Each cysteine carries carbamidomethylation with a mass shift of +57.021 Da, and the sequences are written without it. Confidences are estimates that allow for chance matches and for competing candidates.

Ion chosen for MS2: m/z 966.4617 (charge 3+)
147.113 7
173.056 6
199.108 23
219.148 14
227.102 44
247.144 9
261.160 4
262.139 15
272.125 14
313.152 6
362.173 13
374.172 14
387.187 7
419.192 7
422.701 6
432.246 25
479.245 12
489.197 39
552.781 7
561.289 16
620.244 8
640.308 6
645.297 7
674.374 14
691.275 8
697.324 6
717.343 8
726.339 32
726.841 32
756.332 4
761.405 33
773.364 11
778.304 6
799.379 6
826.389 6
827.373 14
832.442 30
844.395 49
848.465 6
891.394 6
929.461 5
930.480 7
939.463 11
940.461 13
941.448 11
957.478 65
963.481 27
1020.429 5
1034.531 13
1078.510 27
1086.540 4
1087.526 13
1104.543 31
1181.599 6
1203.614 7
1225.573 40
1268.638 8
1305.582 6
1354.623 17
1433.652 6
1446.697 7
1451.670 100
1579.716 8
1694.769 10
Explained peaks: 147.11 (y1), 173.06 (DG internal), 199.11 (PE-CO internal), 219.15 (FV-CO internal), 227.10 (PE internal), 247.14 (FV internal), 261.16 (IF internal), 262.14 (y2), 272.13 (VDG internal), 313.15 (PSQ internal), 362.17 (FVD internal), 374.17 (PEF internal), 387.19 (SLEG internal), 419.19 (FVDG internal), 432.25 (y4), 489.20 (PEFD internal), 561.29 (y5), 645.30 (b6), 674.37 (y6), 691.28 (PEFDMA internal), 717.34 (y13-H2O 2+), 726.34 (y13 2+), 726.84 (y13 2+ M+1), 756.33 (b8-NH3), 761.41 (y7), 773.36 (b8), 826.39 (b9-H2O), 827.37 (b9-NH3), 832.44 (y8), 844.40 (b9), 939.46 (b10-H2O), 940.46 (b10-NH3), 957.48 (b10), 963.48 (y9), 1078.51 (y10), 1086.54 (b11-H2O), 1087.53 (b11-NH3), 1104.54 (b11), 1203.61 (b12), 1225.57 (y11), 1354.62 (y12), 1433.65 (y13-H2O), 1446.70 (b15), 1451.67 (y13), 1579.72 (y15), 1694.77 (y16)
Proposed sequence: FGPSQQGAAIFVDGAPEFDMASLEGLDK (prob. 0.99)
Mods: none; Elemental formula: C129H193N31O43S; Theoretical neutral mass: 2896.3589 Da; Precursor error: +1.5 ppm; Explained intensity: 87%; Backbone bonds with an ion: 19 of 27; Protein match: RNA methyltransferase, TrmH family, group (Bd2995, Q6MIZ9); Position in protein: 113-140; Measured neutral mass: 2896.363 Da; Order taken from the database: F1-Q6, G7-A8, G14-A15, G25-L26

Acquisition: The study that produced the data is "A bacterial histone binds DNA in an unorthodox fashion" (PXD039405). Conditions of this sample: organism: Bdellovibrio bacteriovorus; material: cells; extract: whole cell extract; method: Q Exactive, HCD, 120 min gradient. Proteins were proteolysed with trypsin. Fragmentation technique: HCD.